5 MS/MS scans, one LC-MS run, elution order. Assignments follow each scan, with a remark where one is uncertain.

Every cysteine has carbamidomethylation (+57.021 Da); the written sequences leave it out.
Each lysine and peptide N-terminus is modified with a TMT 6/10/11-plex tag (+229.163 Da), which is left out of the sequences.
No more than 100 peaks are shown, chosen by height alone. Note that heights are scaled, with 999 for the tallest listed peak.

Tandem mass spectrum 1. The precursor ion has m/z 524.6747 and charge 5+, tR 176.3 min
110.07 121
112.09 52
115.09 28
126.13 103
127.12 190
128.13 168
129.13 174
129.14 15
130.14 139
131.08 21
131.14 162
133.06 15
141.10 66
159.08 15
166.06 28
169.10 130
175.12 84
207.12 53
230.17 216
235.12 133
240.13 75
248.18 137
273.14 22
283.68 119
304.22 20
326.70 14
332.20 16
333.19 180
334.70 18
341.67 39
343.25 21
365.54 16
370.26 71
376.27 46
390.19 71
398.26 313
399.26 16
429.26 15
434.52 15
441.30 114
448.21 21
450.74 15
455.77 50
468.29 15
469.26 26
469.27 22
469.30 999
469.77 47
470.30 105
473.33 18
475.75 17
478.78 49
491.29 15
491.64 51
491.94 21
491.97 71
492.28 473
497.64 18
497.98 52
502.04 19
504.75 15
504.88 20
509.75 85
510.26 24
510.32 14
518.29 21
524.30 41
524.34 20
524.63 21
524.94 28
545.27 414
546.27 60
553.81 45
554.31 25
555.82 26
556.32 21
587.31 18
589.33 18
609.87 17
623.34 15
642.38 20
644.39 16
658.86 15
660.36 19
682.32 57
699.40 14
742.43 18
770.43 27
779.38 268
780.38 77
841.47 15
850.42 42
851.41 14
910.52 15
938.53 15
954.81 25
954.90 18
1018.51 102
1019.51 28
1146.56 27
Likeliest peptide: PAAPPAGSKS[+79.9663]AGAPAAPHPDTGR (about even, 50%) or PAAPPAGS[+79.9663]KSAGAPAAPHPDTGR (about even, 50%)
Protein's organism: Chlamydomonas reinhardtii
Peaks accounted for (first sequence): imm. H = 110.07; imm. R-17 = 112.09; reporter ion = 126.13; reporter ion = 127.12; reporter ion = 128.13; reporter ion = 129.13; reporter ion = 129.14; reporter ion = 130.14; internal TG-28 = 131.08; reporter ion = 131.14; internal AP-28 = 141.10; internal TG = 159.08; internal AP = 169.10; y1 = 175.12; internal PH-28 = 207.12; intact tag = 230.17; internal PH = 235.12; internal AAP = 240.13; y5^2 = 273.14; y3 = 333.19; y6^2 = 341.67; a2 = 370.26; y7^2 = 390.19; b2 = 398.26; b2+i = 399.26; a3 = 441.30; y4 = 448.21; b3 = 469.30; b3+i = 470.30; y10^2 = 509.75; y10^2+i = 510.26; y5 = 545.27; y5+i = 546.27; y6 = 682.32; y7 = 779.38; y7+i = 780.38; y8 = 850.42; y10 = 1018.51; y10+i = 1019.51; y12 = 1146.56

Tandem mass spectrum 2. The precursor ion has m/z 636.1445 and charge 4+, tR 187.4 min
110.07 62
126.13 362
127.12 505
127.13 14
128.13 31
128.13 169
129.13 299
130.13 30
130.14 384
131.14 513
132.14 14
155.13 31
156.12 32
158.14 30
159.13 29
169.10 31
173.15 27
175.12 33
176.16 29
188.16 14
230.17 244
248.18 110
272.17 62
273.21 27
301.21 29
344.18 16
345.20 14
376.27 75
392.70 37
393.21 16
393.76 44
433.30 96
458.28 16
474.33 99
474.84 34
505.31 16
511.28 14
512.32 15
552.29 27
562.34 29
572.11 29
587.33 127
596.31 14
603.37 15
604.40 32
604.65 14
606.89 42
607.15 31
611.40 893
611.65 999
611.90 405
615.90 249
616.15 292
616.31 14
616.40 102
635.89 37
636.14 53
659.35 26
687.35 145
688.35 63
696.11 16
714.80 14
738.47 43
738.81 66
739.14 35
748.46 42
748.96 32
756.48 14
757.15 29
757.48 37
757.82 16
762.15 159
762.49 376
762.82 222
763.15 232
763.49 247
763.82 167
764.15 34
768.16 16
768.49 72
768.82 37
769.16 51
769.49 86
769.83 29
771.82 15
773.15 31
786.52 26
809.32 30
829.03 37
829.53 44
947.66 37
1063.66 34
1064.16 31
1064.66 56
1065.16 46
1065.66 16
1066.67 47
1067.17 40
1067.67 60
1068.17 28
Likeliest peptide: AGAKPAS[+79.9663]KDTLKK selected as M+1 (highly likely, 85%)
Protein's organism: Chlamydomonas reinhardtii; Residues the ladder does not order: G2-K4, P5-D9, T10-K12
Peaks accounted for: reporter ion = 126.13; reporter ion = 127.12; reporter ion = 127.13; reporter ion = 128.13; reporter ion = 128.13; reporter ion = 129.13; reporter ion = 130.13; reporter ion = 130.14; reporter ion = 131.14; reporter ion+i = 132.14; intact tag = 230.17; a1 = 273.21; b1 = 301.21; y1 = 376.27; b4^2 = 393.76; y4^2 = 474.33; y4^2+i = 474.84; b7-98^2 = 512.32; precursor-98^4 = 611.40; precursor-98^4+i = 611.65; precursor-98^4+2i = 611.90; precursor^4 = 635.89; precursor^4+i = 636.14; b9-98^2 = 748.46; b9-98^2+i = 748.96; b4-17 = 769.49; b4 = 786.52; y9-98^2 = 829.03; y9-98^2+i = 829.53; y4 = 947.66

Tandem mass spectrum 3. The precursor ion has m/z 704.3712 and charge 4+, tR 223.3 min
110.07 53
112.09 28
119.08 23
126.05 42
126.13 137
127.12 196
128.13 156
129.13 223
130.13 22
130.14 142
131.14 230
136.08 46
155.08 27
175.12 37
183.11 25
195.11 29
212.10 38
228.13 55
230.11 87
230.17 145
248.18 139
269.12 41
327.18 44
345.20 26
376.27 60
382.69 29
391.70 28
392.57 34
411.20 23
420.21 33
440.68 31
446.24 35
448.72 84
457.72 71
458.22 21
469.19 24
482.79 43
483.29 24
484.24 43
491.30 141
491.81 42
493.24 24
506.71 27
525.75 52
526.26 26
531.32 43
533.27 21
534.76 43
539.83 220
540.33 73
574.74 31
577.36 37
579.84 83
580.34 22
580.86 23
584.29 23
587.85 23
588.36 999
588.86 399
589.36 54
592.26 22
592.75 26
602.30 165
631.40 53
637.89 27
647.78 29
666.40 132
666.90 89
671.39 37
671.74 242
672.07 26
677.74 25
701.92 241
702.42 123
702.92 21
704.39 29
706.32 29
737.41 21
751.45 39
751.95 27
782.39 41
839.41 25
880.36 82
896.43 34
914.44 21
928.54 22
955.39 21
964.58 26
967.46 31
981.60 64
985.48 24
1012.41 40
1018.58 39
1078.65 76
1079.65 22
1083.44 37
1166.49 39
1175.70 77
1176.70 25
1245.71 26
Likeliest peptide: DTSS[+79.9663]PTGGATQVAGVPPPPRPTGK selected as M+1 (highly likely, 95%)
Protein's organism: Chlamydomonas reinhardtii; Residues the ladder does not order: S4-G7, T10-Q11, P18-R20, P21-G23
Peaks accounted for: imm. R-17 = 112.09; reporter ion = 126.13; reporter ion = 127.12; reporter ion = 128.13; reporter ion = 129.13; reporter ion = 130.13; reporter ion = 130.14; reporter ion = 131.14; internal PP = 195.11; internal TQ-18 = 212.10; internal QV = 228.13; internal TQ = 230.11; intact tag = 230.17; b1 = 345.20; y1 = 376.27; y9^3 = 392.57; b2 = 446.24; y7-17^2 = 482.79; y7-17^2+i = 483.29; y7^2 = 491.30; y7^2+i = 491.81; y8-17^2 = 531.32; b3 = 533.27; y8^2 = 539.83; y8^2+i = 540.33; y9-17^2 = 579.84; y9-17^2+i = 580.34; y9^2 = 588.36; y9^2+i = 588.86; y9^2+2i = 589.36; b4-98 = 602.30; y4 = 631.40; y10^2 = 637.89; y11^2 = 666.40; y11^2+i = 666.90; y12^2 = 701.92; y12^2+i = 702.42; y12^2+2i = 702.92; y13^2 = 751.45; y13^2+i = 751.95; b6-18 = 880.36; b8-98 = 914.44; b7 = 955.39; y7-17 = 964.58; y7 = 981.60; b9-98 = 985.48; b8 = 1012.41; y8 = 1078.65; y8+i = 1079.65; b9 = 1083.44; b10-18 = 1166.49; y9 = 1175.70; y9+i = 1176.70

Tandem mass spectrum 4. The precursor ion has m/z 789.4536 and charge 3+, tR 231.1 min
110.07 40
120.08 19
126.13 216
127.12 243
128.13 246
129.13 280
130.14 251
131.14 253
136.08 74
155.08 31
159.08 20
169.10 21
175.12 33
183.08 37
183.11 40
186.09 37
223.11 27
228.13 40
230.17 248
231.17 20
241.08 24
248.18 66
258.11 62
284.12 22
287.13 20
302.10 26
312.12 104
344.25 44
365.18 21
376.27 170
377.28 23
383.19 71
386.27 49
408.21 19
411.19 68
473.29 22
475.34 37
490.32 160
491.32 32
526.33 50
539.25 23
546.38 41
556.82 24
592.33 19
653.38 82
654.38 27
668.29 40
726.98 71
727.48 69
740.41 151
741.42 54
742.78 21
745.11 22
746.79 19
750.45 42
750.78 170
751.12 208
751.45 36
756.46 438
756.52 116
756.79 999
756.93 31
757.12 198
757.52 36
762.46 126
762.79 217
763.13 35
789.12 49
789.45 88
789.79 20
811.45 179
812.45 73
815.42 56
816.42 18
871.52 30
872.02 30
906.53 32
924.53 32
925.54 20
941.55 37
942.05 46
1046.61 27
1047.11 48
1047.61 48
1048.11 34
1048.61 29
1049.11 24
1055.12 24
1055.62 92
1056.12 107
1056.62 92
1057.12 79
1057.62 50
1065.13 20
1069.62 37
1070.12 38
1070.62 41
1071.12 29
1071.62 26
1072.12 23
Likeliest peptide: RAS[+79.9663]SSDLLAAATRPLAVK selected as M+1 (more likely than not, 75%) or RASSS[+79.9663]DLLAAATRPLAVK selected as M+1 (less likely, 15%) or RASS[+79.9663]SDLLAAATRPLAVK selected as M+1 (less likely, 10%)
Protein's organism: Chlamydomonas reinhardtii
Peaks accounted for (first sequence): reporter ion = 126.13; reporter ion = 127.12; reporter ion = 128.13; reporter ion = 129.13; reporter ion = 130.14; reporter ion = 131.14; intact tag = 230.17; intact tag+i = 231.17; y1 = 376.27; y1+i = 377.28; b1 = 386.27; b6-98^2 = 408.21; y2 = 475.34; b3-98 = 526.33; y3 = 546.38; b9-98^2 = 556.82; b10-98^2 = 592.33; y12^2 = 726.98; y12^2+i = 727.48; precursor-98^3 = 756.46; y5 = 756.52; precursor-98^3+i = 756.79; precursor-98^3+2i = 757.12; precursor^3 = 789.12; precursor^3+i = 789.45; precursor^3+2i = 789.79; b6-98 = 815.42; b6-98+i = 816.42; y15^2 = 871.52; y15^2+i = 872.02; y17-98^2 = 941.55; y17-98^2+i = 942.05

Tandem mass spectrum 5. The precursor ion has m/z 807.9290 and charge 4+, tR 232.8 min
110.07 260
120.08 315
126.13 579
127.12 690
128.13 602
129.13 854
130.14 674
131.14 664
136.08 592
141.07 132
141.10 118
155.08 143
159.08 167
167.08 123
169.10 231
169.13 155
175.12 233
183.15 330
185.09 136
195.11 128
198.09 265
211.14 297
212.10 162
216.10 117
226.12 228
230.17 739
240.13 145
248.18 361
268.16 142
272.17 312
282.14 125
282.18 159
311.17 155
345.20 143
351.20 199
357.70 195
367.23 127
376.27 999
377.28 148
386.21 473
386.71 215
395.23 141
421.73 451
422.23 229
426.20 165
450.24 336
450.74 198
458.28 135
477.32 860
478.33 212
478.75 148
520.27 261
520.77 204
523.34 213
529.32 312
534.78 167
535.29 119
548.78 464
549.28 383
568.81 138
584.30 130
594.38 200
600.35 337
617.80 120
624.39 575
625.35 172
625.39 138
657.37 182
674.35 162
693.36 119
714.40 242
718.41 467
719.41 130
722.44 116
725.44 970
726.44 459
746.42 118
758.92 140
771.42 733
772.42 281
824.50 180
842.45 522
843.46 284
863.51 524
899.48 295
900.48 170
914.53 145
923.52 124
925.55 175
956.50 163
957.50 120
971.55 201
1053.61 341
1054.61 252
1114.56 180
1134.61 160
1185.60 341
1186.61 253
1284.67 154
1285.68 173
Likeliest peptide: DLAAGGGAGGTGAVPLAS[+79.9663]PTGSVGATVTFTK selected as M+2 (more likely than not, 75%) or DLAAGGGAGGTGAVPLASPTGS[+79.9663]VGATVTFTK selected as M+2 (less likely, 15%) or DLAAGGGAGGTGAVPLASPT[+79.9663]GSVGATVTFTK selected as M+2 (less likely, 10%)
Protein's organism: Chlamydomonas reinhardtii
Peaks accounted for (first sequence): imm. F = 120.08; reporter ion = 126.13; reporter ion = 127.12; reporter ion = 128.13; reporter ion = 129.13; reporter ion = 130.14; reporter ion = 131.14; internal GGT-18 = 198.09; internal GGT = 216.10; intact tag = 230.17; internal AVP = 268.16; internal PLA = 282.18; b1 = 345.20; y1 = 376.27; y1+i = 377.28; b2 = 458.28; y2 = 477.32; y2+i = 478.33; b3 = 529.32; b4 = 600.35; y3 = 624.39; y3+i = 625.39; b5 = 657.37; b6 = 714.40; y4 = 725.44; y4+i = 726.44; b7 = 771.42; b7+i = 772.42; y5 = 824.50; b8 = 842.45; b8+i = 843.46; b9 = 899.48; b9+i = 900.48; y6 = 925.55; b10 = 956.50; b10+i = 957.50; y8 = 1053.61; y8+i = 1054.61; b12 = 1114.56; b13 = 1185.60; b13+i = 1186.61; b14 = 1284.67; b14+i = 1285.68

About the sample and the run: Sample from Chlamydomonas reinhardtii. Experimental condition: method: TMT 6-plex, Q Exactive Plus. The proteins had been digested by trypsin. Fragment ions were generated by HCD.